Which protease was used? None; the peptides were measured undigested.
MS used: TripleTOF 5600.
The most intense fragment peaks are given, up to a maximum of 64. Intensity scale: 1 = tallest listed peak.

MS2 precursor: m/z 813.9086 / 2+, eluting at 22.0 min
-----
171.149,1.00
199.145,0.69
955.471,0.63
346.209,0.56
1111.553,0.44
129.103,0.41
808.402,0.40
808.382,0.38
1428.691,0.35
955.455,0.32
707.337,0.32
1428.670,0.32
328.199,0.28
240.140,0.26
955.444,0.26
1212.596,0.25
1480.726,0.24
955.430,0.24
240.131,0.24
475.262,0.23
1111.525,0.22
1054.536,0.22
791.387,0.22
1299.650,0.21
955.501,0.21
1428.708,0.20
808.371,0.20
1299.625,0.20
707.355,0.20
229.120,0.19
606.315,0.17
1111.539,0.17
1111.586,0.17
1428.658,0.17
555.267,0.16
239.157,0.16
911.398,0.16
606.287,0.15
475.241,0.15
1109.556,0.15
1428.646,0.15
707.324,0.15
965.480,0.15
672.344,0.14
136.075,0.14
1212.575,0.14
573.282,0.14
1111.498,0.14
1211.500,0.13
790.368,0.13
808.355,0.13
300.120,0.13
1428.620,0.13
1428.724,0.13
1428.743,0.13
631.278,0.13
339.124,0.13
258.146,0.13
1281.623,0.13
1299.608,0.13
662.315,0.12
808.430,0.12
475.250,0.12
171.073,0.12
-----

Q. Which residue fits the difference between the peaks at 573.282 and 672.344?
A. They sit 99.062 apart, and that matches valine (V) (residue mass 99.068).

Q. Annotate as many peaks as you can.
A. y4 (346.209); y5 (475.250); y6 (606.287); y7 (707.337); y8 (808.382); y9 (955.455); y10 (1054.536); y11 (1111.539); y12 (1212.596); y13 (1299.625); y14 (1428.670); b2 (199.145); b6 (573.282); b7 (672.344); b12 (1281.623); b14 (1480.726); y4-H2O (328.199); y8-H2O (790.368); b6-H2O (555.267); a2 (171.149); int. VE (229.120); int. EK-H2O (240.131); int. EK (258.146)

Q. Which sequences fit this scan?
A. VVESTGVFTTMEKAGA
Probability: 0.99